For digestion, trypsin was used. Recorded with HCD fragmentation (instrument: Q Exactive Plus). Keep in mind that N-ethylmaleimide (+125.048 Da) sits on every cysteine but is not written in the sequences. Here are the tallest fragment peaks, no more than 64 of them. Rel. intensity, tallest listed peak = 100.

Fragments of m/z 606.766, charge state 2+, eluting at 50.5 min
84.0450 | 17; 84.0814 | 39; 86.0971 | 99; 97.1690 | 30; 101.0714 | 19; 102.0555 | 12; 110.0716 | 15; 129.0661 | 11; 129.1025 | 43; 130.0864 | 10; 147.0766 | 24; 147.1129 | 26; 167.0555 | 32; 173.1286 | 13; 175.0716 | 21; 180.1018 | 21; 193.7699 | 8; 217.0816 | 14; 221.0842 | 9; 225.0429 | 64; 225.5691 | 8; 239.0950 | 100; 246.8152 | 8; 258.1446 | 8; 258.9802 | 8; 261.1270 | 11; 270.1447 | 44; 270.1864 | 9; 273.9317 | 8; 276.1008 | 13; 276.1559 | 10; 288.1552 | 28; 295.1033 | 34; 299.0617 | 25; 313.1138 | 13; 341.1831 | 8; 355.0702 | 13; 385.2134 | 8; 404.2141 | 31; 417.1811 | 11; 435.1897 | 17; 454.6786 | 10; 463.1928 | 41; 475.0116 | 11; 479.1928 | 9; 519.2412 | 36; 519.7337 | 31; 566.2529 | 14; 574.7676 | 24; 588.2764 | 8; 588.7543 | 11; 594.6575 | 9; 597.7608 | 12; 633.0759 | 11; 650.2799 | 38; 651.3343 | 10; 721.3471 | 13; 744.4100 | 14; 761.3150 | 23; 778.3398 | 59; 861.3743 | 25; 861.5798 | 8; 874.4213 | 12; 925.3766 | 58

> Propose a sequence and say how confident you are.
#1 SSLM(+15.99)QMDGAEK: high, 99%

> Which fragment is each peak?
immonium L/I 86.10
y7 778.34
y8 925.38
b3-H2O 270.14
y1-H2O 129.10
y8++ 463.19
immonium K-NH3 84.08
y6 650.28
y5 519.24
y4 404.21
y9++ 519.73
b3 288.16
y1 147.11
y8-CH4SO 861.37
a2 147.08
p-CH4SO++ 574.77
y7-NH3 761.32
b2 175.07
immonium Q 101.07
immonium E-H2O 84.05
b4 435.19
int(M(+15.99)Q) 276.10
immonium E 102.06
p-H2O++ 597.76
int(GA) 129.07
int(LM(+15.99)) 261.13
b4-H2O 417.18
y2 276.16
y1-NH3 130.09
y8-NH3++ 454.68
y2-H2O 258.14

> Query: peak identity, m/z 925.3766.
The signal at m/z 925.3766 is annotated y8: the last 8 residues (MQMDGAEK), charge 1+.

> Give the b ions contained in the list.
b2, b3 and b4.

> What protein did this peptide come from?
Chromosome transmission fidelity 4 (Ctf4, Q494K2), residues 687 to 697.

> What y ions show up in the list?
y1, y2, y4, y5, y6, y7, y8 and y9.